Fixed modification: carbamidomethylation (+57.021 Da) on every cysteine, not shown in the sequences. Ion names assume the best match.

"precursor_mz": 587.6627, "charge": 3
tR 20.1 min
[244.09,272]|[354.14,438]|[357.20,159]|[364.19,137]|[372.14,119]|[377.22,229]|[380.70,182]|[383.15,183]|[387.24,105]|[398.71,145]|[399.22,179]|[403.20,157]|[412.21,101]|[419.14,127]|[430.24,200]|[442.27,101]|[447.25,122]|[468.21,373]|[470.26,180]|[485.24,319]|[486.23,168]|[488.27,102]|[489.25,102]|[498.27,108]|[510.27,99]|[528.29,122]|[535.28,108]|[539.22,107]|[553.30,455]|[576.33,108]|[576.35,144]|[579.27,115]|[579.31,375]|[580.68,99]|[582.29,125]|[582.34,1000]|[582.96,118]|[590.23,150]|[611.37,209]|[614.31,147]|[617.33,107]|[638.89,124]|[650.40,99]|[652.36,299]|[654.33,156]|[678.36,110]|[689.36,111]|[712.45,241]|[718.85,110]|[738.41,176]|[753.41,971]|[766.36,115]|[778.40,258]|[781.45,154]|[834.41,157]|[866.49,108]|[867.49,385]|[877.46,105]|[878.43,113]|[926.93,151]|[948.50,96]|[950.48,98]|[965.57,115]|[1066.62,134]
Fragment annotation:
- 553.30: y4
- 652.36: y5
- 753.41: y6
- 377.22: y6 2+
- 866.49: y7
- 965.57: y8
- 1066.62: y9
- 582.34: y10 2+
- 638.89: y11 2+
- 781.45: y14 2+
- 485.24: b5
- 535.28: y4-H2O
- 354.14: b4-H2O
- 468.21: b5-NH3
- 678.36: b7-NH3
- 778.40: b8-H2O
- 877.46: b9-H2O
- 244.09: internal-AGD
Assignment: QAGDLLPTVITVYKDK [99%]
PTMs: none
Molecular formula: C80H133N19O25
Share of listed intensity explained: 45%
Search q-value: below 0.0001
Protein match: Large ribosomal subunit protein uL11 (rplK, B2UQY6)
Location: 49-64
Organism: Akkermansia muciniphila

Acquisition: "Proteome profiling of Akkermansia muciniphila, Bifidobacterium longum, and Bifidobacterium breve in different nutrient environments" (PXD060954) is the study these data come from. The sample was obtained from Akkermansia muciniphila ATCC BAA-835. The protein sample was treated with trypsin for digestion. Acquired on timsTOF Pro.